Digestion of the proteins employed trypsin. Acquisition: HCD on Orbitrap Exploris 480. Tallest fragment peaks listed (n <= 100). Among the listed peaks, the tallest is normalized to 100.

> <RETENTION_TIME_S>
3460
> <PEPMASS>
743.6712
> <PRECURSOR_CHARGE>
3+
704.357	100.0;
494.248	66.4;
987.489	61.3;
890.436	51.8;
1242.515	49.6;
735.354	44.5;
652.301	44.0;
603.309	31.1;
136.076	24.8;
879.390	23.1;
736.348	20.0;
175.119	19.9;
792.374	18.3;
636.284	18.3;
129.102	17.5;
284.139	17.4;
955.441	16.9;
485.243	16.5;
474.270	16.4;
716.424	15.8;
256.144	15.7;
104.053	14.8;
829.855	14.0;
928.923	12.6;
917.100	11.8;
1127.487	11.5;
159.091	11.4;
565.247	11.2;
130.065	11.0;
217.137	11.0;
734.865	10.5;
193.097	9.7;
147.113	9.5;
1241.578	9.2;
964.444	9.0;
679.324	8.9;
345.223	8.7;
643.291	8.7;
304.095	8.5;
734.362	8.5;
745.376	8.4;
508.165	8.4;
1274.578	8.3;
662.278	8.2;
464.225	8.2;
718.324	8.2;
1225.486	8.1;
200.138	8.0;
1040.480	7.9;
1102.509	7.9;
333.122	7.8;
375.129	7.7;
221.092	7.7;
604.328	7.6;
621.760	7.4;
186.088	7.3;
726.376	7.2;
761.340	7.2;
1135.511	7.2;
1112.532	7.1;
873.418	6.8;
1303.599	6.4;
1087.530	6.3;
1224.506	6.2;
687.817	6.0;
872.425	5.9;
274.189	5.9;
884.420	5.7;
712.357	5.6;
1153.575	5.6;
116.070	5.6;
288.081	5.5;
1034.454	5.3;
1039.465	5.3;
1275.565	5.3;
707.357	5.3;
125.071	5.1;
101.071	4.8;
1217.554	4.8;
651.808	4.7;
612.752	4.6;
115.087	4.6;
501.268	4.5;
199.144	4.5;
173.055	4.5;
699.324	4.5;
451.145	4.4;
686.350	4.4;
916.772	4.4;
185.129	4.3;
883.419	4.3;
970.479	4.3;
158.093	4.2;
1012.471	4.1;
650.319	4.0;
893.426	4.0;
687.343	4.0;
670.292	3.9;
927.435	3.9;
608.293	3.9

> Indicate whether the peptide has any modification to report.
Nope.

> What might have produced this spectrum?
ANQNHAVGYGDDPWTEEAVR (prob. 0.99)

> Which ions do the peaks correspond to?
immonium Q (101.071) | immonium Y (136.076) | a(2) (158.093) | immonium W (159.091) | GD internal (173.055) | y(1) (175.119) | b(2) (186.088) | GY-CO internal (193.097) | GY internal (221.092) | PW-CO internal (256.144) | y(2) (274.189) | PW internal (284.139) | GDD internal (288.081) | y(3) (345.223) | YGDD internal (451.145) | y(4) (474.270) | y(8)-H2O^2 (485.243) | y(8)^2 (494.248) | b(5) (565.247) | y(5) (603.309) | a(6) (608.293) | b(12)-H2O^2 (612.752) | b(12)^2 (621.760) | b(6) (636.284) | b(13)^2 (670.292) | y(6)-H2O (686.350) | y(6) (704.357) | a(7) (707.357) | b(7)-NH3 (718.324) | b(7) (735.354) | b(8) (792.374) | y(7)-H2O (872.425) | y(7)-NH3 (873.418) | y(7) (890.436) | b(9) (955.441) | y(8) (987.489) | y(9) (1102.509) | b(11) (1127.487) | y(10) (1217.554) | b(12)-H2O (1224.506) | b(12)-NH3 (1225.486) | b(12) (1242.515)

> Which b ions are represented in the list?
b2, b5, b6, b7, b8, b9, b11, b12 and b13.

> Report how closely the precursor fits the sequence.
By calculation the m/z is 743.6700, which means an error of +1.6 ppm.

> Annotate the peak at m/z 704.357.
The annotation at m/z 704.357 is y(6), which stands for the last 6 residues (TEEAVR), charge 1+.